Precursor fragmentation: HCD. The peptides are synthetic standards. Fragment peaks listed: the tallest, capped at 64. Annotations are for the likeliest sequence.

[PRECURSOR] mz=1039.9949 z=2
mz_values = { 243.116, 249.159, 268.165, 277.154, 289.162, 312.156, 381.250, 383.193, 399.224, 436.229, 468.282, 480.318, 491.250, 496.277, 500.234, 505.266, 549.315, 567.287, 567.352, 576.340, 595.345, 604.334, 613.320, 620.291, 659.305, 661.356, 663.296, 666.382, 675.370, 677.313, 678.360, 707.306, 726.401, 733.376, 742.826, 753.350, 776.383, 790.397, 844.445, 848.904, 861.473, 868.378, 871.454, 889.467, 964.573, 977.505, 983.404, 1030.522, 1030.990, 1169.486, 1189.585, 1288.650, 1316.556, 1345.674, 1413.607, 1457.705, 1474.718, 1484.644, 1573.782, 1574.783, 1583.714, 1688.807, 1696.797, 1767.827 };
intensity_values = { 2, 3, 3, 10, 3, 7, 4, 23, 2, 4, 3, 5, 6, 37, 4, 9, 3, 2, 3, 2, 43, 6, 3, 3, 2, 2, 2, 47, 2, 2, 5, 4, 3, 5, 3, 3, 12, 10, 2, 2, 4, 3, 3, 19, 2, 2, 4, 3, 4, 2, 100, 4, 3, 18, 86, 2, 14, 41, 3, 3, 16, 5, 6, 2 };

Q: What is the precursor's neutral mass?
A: (m/z − 1.00728) × 2 = 2077.975 Da.

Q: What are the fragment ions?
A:
567.287  y5
753.350  y7
868.378  y8
983.404  y9
1169.486  y10
1316.556  y11
1413.607  y12
707.306  y12²⁺
1484.644  y13
742.826  y13²⁺
1583.714  y14
1696.797  y15
848.904  y15²⁺
1767.827  y16
312.156  b3
383.193  b4
496.277  b5
595.345  b6
666.382  b7
468.282  a5
567.352  a6
1030.990  parent-H2O²⁺
268.165  internal PVA
381.250  internal PVAL
480.318  internal PVALV

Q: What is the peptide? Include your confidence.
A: DPVALVAPFWDDADFSTGR
ID confidence: very high, 98%
Alternatives: none

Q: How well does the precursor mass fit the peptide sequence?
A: +0.3 ppm, based on a calculated m/z of 1039.9945.

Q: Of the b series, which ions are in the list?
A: b3, b4, b5, b6 and b7.

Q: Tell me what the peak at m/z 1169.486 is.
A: The m/z 1169.486 peak is y10, meaning the last 10 residues (WDDADFSTGR), charge 1+.